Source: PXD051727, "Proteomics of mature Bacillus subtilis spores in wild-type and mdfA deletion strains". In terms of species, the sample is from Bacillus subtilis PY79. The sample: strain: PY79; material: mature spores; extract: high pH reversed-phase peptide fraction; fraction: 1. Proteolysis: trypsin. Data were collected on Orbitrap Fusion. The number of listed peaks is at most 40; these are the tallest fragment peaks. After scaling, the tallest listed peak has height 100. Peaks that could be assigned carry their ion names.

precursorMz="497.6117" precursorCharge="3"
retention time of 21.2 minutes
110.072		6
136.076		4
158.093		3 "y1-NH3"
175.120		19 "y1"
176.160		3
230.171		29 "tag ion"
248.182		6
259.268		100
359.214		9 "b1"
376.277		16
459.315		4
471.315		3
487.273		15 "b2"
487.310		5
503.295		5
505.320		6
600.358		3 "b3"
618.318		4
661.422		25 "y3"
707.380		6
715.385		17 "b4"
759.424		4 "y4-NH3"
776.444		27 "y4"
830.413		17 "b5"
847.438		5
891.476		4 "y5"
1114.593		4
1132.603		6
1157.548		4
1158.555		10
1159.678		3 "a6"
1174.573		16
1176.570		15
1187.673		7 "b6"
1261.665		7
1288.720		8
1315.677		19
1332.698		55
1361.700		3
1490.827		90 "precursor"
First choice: (+229.16)-EQLDDK(+229.16)ER
Est. probability: 0.99
Runners-up: none
Mass error: -0.6 ppm | Matched intensity: 46% | Bond coverage: 7 of 7 | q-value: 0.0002 | Protein match: S-adenosylmethionine:tRNA ribosyltransferase-isomerase (queA, O32054) | Precursor neutral mass: 1489.813 Da